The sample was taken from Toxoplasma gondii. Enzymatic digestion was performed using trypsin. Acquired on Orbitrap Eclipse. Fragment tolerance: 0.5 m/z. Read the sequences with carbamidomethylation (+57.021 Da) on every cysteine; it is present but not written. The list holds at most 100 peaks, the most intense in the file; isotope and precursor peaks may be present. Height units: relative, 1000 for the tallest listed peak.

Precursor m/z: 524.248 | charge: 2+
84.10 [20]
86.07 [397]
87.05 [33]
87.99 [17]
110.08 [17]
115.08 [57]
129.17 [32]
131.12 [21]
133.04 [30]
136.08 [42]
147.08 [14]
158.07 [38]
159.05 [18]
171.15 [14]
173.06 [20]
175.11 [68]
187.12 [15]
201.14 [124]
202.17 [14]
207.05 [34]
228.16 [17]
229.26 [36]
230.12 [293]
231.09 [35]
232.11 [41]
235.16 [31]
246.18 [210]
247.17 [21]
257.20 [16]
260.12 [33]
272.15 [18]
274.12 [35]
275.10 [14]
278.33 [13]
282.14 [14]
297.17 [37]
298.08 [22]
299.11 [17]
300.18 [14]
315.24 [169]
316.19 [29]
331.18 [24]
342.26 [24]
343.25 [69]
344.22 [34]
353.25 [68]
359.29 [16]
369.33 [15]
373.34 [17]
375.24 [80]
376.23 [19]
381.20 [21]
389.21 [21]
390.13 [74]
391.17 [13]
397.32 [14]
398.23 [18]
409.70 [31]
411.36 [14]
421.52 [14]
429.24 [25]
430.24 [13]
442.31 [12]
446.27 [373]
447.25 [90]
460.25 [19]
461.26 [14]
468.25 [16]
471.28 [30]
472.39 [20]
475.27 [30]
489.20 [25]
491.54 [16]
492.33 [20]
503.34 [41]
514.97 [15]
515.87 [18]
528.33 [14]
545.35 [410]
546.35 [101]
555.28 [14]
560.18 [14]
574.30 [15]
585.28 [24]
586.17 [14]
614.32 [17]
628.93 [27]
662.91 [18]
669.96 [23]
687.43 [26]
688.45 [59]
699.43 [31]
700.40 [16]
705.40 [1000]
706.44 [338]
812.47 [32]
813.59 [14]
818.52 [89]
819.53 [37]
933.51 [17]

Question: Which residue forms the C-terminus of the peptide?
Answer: That is arginine (R).

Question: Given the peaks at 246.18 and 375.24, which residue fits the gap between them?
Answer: The observed gap, 129.06, agrees with the residue mass of glutamate (E), 129.04.

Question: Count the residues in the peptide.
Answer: A total of 10 residues.

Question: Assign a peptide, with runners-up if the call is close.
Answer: GGDICVAEAR
Match probability: 99%

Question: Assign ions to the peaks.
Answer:
ion	m/z
L/I immonium	86.07
b2	115.08
y1-NH3	158.07
y1	175.11
y2-NH3	229.26
b3	230.12
y2	246.18
a4	315.24
b4	343.25
y6++	353.25
y3	375.24
y3 iso1	376.23
y7++	409.70
y4-NH3	429.24
y4	446.27
y4 iso1	447.25
a5	475.27
b5	503.34
y5	545.35
y5 iso1	546.35
y6-H2O	687.43
y6	705.40
y6 iso1	706.44
y7	818.52
y7 iso1	819.53

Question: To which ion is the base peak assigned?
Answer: m/z 705.40 is due to y6, that is, the last 6 residues (CVAEAR), charge 1+.

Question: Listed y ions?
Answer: y1, y2, y3, y4, y5, y6 and y7.

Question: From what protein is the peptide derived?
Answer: Proteophosphoglycan PPG1 (PPG1, A0A125YQC7), residues 254 to 263.

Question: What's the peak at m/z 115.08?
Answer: m/z 115.08 is due to b2, that is, the first 2 residues (GG), charge 1+.